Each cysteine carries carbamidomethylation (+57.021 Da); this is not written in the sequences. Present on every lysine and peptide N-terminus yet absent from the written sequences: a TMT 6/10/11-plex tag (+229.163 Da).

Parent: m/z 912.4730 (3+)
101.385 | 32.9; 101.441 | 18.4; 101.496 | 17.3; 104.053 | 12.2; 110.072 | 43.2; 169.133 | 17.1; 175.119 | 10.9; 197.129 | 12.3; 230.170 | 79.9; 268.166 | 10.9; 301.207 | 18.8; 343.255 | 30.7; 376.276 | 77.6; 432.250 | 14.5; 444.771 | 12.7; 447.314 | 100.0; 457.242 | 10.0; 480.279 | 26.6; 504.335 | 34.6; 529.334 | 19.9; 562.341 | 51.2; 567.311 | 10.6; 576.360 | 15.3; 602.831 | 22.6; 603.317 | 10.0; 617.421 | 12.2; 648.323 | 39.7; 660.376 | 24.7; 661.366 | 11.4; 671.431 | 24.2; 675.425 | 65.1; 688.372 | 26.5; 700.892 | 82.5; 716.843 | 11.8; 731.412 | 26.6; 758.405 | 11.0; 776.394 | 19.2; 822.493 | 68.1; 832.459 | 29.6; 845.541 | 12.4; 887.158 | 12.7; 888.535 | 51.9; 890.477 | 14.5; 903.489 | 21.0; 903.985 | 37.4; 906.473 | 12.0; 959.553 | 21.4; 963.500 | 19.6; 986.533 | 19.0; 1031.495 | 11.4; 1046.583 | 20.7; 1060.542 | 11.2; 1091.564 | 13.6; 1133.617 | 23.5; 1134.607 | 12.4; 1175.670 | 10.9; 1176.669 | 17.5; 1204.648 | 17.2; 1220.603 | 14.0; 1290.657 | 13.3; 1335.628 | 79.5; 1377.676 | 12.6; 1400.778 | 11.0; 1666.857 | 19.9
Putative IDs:
#1 LWMATMQEDPVASSHFIDAK [near certain, 99%]
Mods: only the fixed ones
Formula: C117[13C]8H193N27[15N]2O35S2
Error: +3.9 ppm
Intensity explained: 63%
Backbone bonds with an ion: 18 of 19
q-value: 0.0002
From protein: Glutathione S-transferase omega-1 (Gsto1, Q9Z339)
Location: 201-220
Protein's organism: Rattus norvegicus
Order taken from the database: P10-V11
Marked peaks:
101.385 | 32.9 ?; 101.441 | 18.4 ?; 101.496 | 17.3 ?; 104.053 | 12.2 imm M; 110.072 | 43.2 imm H; 169.133 | 17.1 internal-PV-CO; 175.119 | 10.9 ?; 197.129 | 12.3 internal-PV; 230.170 | 79.9 cleaved tag; 268.166 | 10.9 internal-PVA; 301.207 | 18.8 ?; 343.255 | 30.7 b1; 376.276 | 77.6 y1; 432.250 | 14.5 ?; 444.771 | 12.7 ?; 447.314 | 100.0 y2; 457.242 | 10.0 ?; 480.279 | 26.6 y6 2+; 504.335 | 34.6 ?; 529.334 | 19.9 b2; 562.341 | 51.2 y3; 567.311 | 10.6 y8 2+; 576.360 | 15.3 ?; 602.831 | 22.6 y9 2+; 603.317 | 10.0 ?; 617.421 | 12.2 ?; 648.323 | 39.7 ?; 660.376 | 24.7 b3; 661.366 | 11.4 ?; 671.431 | 24.2 ?; 675.425 | 65.1 y4; 688.372 | 26.5 ?; 700.892 | 82.5 y11 2+; 716.843 | 11.8 ?; 731.412 | 26.6 b4; 758.405 | 11.0 y12 2+; 776.394 | 19.2 ?; 822.493 | 68.1 y5; 832.459 | 29.6 b5; 845.541 | 12.4 ?; 887.158 | 12.7 ?; 888.535 | 51.9 ?; 890.477 | 14.5 ?; 903.489 | 21.0 ?; 903.985 | 37.4 ?; 906.473 | 12.0 p-H2O 3+; 959.553 | 21.4 y6; 963.500 | 19.6 b6; 986.533 | 19.0 ?; 1031.495 | 11.4 ?; 1046.583 | 20.7 y7; 1060.542 | 11.2 ?; 1091.564 | 13.6 b7; 1133.617 | 23.5 y8; 1134.607 | 12.4 ?; 1175.670 | 10.9 ?; 1176.669 | 17.5 ?; 1204.648 | 17.2 y9; 1220.603 | 14.0 b8; 1290.657 | 13.3 ?; 1335.628 | 79.5 b9; 1377.676 | 12.6 ?; 1400.778 | 11.0 y11; 1666.857 | 19.9 ?

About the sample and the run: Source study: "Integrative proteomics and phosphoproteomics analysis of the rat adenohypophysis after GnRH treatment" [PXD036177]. organism=Rattus norvegicus. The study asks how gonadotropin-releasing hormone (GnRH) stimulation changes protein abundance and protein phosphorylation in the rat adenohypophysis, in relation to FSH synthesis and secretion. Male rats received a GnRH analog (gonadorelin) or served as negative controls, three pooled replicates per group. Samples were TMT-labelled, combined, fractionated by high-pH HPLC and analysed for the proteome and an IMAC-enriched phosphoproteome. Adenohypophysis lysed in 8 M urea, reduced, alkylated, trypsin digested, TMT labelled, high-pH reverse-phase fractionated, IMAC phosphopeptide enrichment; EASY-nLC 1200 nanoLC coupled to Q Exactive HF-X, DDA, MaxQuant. The sample: material: adenohypophysis; multiplexed conditions: negative control and GnRH (gonadorelin) treated. The protein sample was treated with trypsin for digestion. Frag. method: HCD.